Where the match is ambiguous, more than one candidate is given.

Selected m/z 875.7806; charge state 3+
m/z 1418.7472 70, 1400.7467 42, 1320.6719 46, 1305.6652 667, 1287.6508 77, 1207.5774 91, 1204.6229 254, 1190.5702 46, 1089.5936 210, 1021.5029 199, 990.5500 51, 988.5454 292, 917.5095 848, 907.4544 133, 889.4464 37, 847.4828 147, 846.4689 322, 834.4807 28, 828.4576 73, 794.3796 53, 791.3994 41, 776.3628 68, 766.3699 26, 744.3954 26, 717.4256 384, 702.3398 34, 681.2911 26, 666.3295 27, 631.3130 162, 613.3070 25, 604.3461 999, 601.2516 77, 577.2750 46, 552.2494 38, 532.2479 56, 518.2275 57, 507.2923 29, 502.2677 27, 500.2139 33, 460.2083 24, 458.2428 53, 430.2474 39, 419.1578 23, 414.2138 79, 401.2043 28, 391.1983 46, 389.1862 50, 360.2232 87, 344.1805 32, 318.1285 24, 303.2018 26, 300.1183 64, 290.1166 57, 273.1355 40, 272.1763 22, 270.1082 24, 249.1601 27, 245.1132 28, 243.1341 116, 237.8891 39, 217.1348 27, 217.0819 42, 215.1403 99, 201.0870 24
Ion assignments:
303.2018 → y3+
360.2232 → y4+
507.2923 → y5+
604.3461 → y6+
717.4256 → y7+
846.4689 → y8+
917.5095 → y9+
988.5454 → y10+
1089.5936 → y11+
1204.6229 → y12+
1305.6652 → y13+
1418.7472 → y14+
243.1341 → b2+
344.1805 → b3+
401.2043 → b4+
532.2479 → b5+
631.3130 → b6+
794.3796 → b7+
907.4544 → b8+
1021.5029 → b9+
1207.5774 → b10+
1320.6719 → b11+
828.4576 → y8-H2O+
1287.6508 → y13-H2O+
1400.7467 → y14-H2O+
613.3070 → b6-H2O+
776.3628 → b7-H2O+
889.4464 → b8-H2O+
1190.5702 → b10-NH3+
215.1403 → a2+
201.0870 → int AE
217.0819 → int TD
290.1166 → int TGM
300.1183 → int TDT-H2O
318.1285 → int TDT
389.1862 → int TGMV
391.1983 → int YIN
414.2138 → int INW
419.1578 → int ETGM
458.2428 → int PFGGV
577.2750 → int YINW
Assignment: IETGMVYINWLTDTAAELPFGGVK [confident]
Modified residues: none
Molecular formula: C121H185N27O36S
Monoisotopic mass: 2624.3196 Da
Precursor error: +0.1 ppm
Share of listed intensity explained: 87%
Bond coverage: 20 of 23
Precursor neutral mass: 2624.320 Da

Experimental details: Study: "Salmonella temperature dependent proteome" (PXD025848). Sampled organism(s): Salmonella enterica subsp. enterica serovar Typhimurium str. 14028S. Conditions of this sample: strain: 14028s (NCTC 12023); genotype: wild type; material: whole cell lysate; treatment: growth temperature 20 °C; medium: LB medium. Digest: trypsin. Instrument = Q Exactive.